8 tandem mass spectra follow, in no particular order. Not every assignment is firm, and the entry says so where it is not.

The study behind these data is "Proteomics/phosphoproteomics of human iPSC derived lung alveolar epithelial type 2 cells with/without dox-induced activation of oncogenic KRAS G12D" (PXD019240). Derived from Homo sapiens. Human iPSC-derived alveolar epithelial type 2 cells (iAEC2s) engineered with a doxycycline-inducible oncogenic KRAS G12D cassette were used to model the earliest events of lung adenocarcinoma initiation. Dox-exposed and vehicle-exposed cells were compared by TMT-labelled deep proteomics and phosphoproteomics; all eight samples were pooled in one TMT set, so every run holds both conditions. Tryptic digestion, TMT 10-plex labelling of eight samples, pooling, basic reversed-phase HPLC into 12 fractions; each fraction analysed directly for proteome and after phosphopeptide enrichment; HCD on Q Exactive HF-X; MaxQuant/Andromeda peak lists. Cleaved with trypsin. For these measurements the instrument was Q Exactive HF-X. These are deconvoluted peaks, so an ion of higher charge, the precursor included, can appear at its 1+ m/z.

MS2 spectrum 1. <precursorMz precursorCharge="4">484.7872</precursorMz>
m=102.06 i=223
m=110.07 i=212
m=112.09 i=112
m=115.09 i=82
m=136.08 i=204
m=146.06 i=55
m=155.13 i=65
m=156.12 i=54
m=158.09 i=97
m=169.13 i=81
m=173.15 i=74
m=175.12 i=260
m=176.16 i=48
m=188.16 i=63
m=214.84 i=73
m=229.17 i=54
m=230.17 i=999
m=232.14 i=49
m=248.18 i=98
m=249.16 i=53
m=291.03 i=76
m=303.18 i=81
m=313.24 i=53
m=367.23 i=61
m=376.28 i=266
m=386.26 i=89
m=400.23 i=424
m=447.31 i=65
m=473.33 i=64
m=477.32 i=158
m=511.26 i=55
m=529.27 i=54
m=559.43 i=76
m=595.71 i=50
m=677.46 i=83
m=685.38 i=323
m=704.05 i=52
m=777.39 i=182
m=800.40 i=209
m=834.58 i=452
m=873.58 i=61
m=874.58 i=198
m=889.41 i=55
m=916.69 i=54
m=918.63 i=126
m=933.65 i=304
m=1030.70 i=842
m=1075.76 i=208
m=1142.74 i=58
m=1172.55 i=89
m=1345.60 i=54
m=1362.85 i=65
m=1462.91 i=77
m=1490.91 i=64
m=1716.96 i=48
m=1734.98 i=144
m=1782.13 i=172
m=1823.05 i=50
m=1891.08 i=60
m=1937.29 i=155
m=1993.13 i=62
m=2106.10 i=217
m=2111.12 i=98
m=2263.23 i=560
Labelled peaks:
* 376.28 = y1
* 477.32 = y2
* 834.58 = y3
* 933.65 = y4
* 1030.70 = y5
* 1823.05 = y11
* 777.39 = b6
* 889.41 = b7-NH3
* 249.16 = a2
* 102.06 = immonium E
* 112.09 = immonium R-NH3
* 136.08 = immonium Y
* 230.17 = cleaved tag
Assignment: LYRETNEPVK[TMT6plex]TK[TMT6plex]
Probability correct: 99%
Calculated monoisotopic mass: 1935.1195 Da; Protein's organism: Homo sapiens

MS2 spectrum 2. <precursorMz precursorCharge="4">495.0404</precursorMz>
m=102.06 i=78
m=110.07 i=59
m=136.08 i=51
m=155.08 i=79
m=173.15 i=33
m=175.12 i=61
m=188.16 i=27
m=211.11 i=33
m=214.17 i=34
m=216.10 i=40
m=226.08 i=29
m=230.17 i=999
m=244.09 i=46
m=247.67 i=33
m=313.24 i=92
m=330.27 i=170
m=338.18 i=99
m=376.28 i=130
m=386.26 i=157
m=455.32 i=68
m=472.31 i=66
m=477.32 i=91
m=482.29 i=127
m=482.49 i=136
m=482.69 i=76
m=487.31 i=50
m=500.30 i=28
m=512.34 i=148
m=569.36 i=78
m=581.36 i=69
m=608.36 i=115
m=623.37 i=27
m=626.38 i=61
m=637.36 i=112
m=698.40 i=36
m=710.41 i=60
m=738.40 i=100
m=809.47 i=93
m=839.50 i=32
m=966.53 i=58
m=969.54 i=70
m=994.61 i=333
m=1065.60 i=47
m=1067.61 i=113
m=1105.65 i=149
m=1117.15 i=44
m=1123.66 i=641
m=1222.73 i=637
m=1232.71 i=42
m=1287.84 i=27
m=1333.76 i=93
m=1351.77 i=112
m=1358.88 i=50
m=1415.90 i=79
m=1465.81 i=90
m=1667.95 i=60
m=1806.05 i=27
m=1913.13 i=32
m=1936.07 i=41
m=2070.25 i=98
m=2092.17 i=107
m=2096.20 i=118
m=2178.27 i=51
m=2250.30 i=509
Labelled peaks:
* 376.28 = y1
* 477.32 = y2
* 637.36 = y3
* 994.61 = y4
* 1123.66 = y5
* 1222.73 = y6
* 1351.77 = y7
* 1465.81 = y8
* 608.36 = y9^3
* 155.08 = b2
* 512.34 = b3
* 626.38 = b4
* 1105.65 = y5-H2O
* 1333.76 = y7-H2O
* 1806.05 = y9-NH3
* 247.67 = b3-H2O^2
* 738.40 = b5-NH3
* 569.36 = internal PK[TMT6plex]N
* 698.40 = internal PK[TMT6plex]NE
* 102.06 = immonium E
* 230.17 = cleaved tag
Assignment: GPK[TMT6plex]NEVEK[TMT6plex]C[Carbamidomethyl]TK[TMT6plex]
Probability correct: 99%
Calculated monoisotopic mass: 1976.1333 Da; Protein's organism: Homo sapiens

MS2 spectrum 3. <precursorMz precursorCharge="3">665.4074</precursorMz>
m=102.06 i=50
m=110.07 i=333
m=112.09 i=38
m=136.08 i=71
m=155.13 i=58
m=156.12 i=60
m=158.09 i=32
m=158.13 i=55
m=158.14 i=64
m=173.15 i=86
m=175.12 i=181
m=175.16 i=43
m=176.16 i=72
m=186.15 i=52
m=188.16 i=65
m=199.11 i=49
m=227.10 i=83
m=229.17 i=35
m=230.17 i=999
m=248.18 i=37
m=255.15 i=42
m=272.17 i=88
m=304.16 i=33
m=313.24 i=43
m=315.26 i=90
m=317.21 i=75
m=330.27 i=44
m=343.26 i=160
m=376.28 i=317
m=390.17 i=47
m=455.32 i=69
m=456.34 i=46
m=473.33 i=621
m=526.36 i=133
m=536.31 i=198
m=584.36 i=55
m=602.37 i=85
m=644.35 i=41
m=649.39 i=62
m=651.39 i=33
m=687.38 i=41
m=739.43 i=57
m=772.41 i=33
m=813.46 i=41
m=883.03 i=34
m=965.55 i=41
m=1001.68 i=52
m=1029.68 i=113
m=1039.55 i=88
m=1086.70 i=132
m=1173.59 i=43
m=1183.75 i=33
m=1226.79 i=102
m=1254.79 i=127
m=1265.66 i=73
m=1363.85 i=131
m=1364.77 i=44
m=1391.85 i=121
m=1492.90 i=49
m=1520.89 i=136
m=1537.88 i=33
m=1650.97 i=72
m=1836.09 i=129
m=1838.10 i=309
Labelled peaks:
* 376.28 = y1
* 473.33 = y2
* 602.37 = y3
* 739.43 = y4
* 1537.88 = y10
* 1650.97 = y11
* 343.26 = b1
* 456.34 = b2
* 1029.68 = b5
* 1086.70 = b6
* 1183.75 = b7
* 1254.79 = b8
* 1391.85 = b9
* 1520.89 = b10
* 455.32 = y2-H2O
* 584.36 = y3-H2O
* 315.26 = a1
* 1001.68 = a5
* 1226.79 = a8
* 1363.85 = a9
* 1492.90 = a10
* 102.06 = immonium E
* 110.07 = immonium H
* 230.17 = cleaved tag
Assignment: [TMT6plex]-LLSK[TMT6plex]EGPAHEPK[TMT6plex] at M+1
Probability correct: 99%
Calculated monoisotopic mass: 1992.1976 Da; Protein's organism: Homo sapiens

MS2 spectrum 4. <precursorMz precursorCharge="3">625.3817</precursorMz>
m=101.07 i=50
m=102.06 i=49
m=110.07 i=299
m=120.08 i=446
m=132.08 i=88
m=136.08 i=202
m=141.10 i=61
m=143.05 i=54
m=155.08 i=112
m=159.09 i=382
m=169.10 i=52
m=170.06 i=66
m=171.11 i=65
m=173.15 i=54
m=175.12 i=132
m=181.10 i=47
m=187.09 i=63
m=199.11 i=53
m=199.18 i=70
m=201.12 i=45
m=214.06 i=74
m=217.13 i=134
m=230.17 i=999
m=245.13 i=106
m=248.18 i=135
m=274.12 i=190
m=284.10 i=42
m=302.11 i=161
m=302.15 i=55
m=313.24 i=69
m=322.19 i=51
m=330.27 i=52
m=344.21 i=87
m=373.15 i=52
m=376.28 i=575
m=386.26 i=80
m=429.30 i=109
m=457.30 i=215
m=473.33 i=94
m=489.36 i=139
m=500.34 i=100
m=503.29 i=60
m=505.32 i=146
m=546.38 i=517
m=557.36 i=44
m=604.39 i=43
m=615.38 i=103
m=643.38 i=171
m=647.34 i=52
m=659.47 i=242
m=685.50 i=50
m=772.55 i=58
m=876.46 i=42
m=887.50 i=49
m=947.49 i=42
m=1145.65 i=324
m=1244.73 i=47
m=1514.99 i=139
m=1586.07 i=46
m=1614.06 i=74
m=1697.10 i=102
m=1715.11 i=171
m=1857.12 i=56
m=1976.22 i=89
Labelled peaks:
* 376.28 = y1
* 489.36 = y2
* 546.38 = y3
* 659.47 = y4
* 772.55 = y5
* 302.11 = b2
* 373.15 = b3
* 284.10 = b2-H2O
* 274.12 = a2
* 302.15 = internal GPF
* 500.34 = internal AAK[TMT6plex]
* 557.36 = internal AAK[TMT6plex]G
* 120.08 = immonium F
* 159.09 = immonium W
* 230.17 = cleaved tag
Assignment: DWAAK[TMT6plex]GPFLLGIK[TMT6plex]
Probability correct: 98%
Calculated monoisotopic mass: 1873.1231 Da; Protein's organism: Homo sapiens

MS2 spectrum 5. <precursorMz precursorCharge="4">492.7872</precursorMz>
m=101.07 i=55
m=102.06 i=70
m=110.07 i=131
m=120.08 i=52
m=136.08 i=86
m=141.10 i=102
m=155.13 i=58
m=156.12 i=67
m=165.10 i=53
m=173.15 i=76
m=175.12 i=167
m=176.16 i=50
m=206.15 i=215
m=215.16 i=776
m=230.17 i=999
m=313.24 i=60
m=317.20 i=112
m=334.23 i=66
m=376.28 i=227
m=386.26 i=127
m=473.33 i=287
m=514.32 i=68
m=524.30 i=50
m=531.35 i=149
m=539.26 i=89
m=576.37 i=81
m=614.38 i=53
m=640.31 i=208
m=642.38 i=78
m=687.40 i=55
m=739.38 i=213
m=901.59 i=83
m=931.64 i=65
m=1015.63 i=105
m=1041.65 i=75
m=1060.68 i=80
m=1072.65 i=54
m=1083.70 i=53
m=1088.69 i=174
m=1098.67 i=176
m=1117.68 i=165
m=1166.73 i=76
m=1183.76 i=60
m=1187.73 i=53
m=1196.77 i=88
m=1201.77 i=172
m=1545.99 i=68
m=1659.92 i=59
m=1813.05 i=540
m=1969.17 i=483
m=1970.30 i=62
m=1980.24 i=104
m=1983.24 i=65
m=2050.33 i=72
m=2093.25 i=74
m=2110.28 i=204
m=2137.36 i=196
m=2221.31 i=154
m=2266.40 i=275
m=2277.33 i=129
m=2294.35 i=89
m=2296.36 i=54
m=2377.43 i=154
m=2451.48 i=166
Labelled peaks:
* 175.12 = y1
* 539.26 = y4
* 640.31 = y5
* 739.38 = y6
* 901.59 = b4
* 1015.63 = b5
* 1098.67 = b6-H2O
* 102.06 = immonium E
* 136.08 = immonium Y
* 230.17 = cleaved tag
Assignment: K[TMT6plex]GEK[TMT6plex]NTIVTSYNR
Probability correct: 80%
Also possible: [TMT6plex]-KGEK[TMT6plex]NTIVTSYNR, probability 10%
The site of the modification is ambiguous.
Protein's organism: Homo sapiens

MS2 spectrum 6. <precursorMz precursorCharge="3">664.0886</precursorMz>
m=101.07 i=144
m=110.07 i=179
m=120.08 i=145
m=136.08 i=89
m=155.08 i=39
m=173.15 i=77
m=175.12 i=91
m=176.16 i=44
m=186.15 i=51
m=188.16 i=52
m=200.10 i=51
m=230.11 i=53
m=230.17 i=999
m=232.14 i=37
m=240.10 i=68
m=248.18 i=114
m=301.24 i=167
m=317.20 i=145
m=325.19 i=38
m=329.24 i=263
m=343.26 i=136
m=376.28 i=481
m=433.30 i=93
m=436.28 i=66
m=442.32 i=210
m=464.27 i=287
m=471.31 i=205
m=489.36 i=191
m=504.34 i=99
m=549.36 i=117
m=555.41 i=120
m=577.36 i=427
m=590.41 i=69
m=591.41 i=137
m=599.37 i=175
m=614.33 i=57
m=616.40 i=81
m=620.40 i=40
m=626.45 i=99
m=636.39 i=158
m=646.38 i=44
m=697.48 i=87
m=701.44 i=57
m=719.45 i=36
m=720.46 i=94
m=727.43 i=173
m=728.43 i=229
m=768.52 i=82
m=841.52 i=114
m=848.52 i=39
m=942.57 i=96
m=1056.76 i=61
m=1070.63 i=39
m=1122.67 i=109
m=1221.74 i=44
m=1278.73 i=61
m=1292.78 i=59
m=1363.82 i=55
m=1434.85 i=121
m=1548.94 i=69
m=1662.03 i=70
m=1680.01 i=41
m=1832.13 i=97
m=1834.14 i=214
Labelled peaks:
* 376.28 = y1
* 433.30 = y2
* 504.34 = y3
* 1122.67 = y6
* 1221.74 = y7
* 1292.78 = y8
* 1363.82 = y9
* 1434.85 = y10
* 329.24 = b1
* 442.32 = b2
* 555.41 = b3
* 626.45 = b4
* 697.48 = b5
* 768.52 = b6
* 301.24 = a1
* 230.17 = cleaved tag
Assignment: [TMT6plex]-VLLAAAVC[Carbamidomethyl]TK[TMT6plex]AGK[TMT6plex] at M+1
Probability correct: 99%
Calculated monoisotopic mass: 1988.2425 Da; Protein's organism: Homo sapiens

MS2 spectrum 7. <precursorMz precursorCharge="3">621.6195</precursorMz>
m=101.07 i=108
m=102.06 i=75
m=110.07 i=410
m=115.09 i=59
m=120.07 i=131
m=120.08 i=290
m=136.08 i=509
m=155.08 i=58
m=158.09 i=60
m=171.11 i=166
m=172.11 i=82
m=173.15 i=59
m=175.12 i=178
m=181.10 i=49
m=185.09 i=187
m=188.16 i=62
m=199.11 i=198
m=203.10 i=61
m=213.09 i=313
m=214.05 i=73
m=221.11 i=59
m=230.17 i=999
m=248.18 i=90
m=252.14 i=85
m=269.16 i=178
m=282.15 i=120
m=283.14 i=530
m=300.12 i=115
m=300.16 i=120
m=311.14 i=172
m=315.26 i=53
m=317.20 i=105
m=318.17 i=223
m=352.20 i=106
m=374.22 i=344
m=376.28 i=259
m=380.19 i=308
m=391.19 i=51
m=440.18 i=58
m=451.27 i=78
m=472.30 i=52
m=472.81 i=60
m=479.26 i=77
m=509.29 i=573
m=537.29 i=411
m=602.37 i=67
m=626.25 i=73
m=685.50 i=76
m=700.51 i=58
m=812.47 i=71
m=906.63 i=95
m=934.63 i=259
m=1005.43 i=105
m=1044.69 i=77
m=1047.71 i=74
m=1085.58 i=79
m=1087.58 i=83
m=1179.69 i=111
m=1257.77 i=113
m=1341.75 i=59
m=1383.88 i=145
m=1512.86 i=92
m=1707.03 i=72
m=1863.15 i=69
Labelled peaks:
* 120.07 = y1
* 221.11 = y2
* 318.17 = y3
* 311.14 = b2
* 440.18 = b3
* 626.25 = b5
* 1005.43 = b9
* 102.06 = y1-H2O
* 203.10 = y2-H2O
* 300.16 = y3-H2O
* 283.14 = a2
* 252.14 = internal PPG
* 300.12 = internal SPD
* 380.19 = internal PPGQ
* 479.26 = internal PPGQV
* 101.07 = immonium Q
* 120.08 = immonium F
* 136.08 = immonium Y
Assignment: YFEADPPGQVAASPDPTT
Probability correct: 90%
Calculated monoisotopic mass: 1861.8370 Da; Protein's organism: Homo sapiens

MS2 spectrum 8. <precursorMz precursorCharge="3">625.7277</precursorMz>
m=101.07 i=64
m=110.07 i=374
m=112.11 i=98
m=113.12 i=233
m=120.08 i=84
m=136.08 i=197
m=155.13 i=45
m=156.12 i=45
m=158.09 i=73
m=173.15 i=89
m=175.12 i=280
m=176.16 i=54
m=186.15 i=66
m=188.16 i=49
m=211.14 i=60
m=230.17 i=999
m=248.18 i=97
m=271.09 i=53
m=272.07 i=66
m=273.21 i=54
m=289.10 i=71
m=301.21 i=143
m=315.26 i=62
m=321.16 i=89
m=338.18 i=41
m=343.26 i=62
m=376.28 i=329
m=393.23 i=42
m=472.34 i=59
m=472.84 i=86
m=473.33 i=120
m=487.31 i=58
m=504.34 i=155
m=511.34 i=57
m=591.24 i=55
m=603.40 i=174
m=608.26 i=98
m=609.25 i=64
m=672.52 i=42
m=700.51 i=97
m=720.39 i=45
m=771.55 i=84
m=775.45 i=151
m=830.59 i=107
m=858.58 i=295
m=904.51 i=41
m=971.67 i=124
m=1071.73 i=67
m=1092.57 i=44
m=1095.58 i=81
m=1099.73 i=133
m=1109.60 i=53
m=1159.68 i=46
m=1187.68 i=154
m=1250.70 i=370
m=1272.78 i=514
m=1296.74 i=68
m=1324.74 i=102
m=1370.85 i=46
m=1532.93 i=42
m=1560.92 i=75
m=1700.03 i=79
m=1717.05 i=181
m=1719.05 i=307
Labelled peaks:
* 376.28 = y1
* 504.34 = y2
* 603.40 = y3
* 775.45 = y5
* 343.26 = b1
* 700.51 = b2
* 771.55 = b3
* 858.58 = b4
* 971.67 = b5
* 1099.73 = b6
* 1370.85 = b9
* 487.31 = y2-NH3
* 315.26 = a1
* 672.52 = a2
* 830.59 = a4
* 1071.73 = a6
* 101.07 = immonium Q
* 230.17 = cleaved tag
Assignment: [TMT6plex]-LK[TMT6plex]ASLQGDVQK[TMT6plex] at M+1
Probability correct: 99%
Calculated monoisotopic mass: 1873.1605 Da; Protein's organism: Homo sapiens